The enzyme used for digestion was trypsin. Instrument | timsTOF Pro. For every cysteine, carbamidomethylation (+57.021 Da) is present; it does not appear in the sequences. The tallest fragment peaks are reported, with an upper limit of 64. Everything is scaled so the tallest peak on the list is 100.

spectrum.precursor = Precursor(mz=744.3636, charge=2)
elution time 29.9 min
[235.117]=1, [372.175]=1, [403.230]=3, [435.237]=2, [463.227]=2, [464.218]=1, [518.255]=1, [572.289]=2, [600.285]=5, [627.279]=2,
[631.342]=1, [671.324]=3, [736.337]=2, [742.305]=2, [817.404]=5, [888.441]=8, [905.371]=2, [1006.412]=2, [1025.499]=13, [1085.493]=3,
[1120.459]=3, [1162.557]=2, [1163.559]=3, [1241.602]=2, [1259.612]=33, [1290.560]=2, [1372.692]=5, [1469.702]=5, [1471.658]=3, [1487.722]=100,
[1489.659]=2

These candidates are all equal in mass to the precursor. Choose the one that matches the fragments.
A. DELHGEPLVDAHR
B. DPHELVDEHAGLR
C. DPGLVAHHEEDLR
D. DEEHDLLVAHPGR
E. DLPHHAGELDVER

Best fit: E

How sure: secure, 99%
Ion assignments: 372.175 = y6-17(2+); 403.230 = y3; 435.237 = a4; 463.227 = b4; 518.255 = y4; 572.289 = a5; 600.285 = b5; 631.342 = y5; 671.324 = b6; 817.404 = y7; 888.441 = y8; 1025.499 = y9; 1085.493 = b10; 1162.557 = y10; 1241.602 = y11-18; 1259.612 = y11; 1372.692 = y12; 1487.722 = parent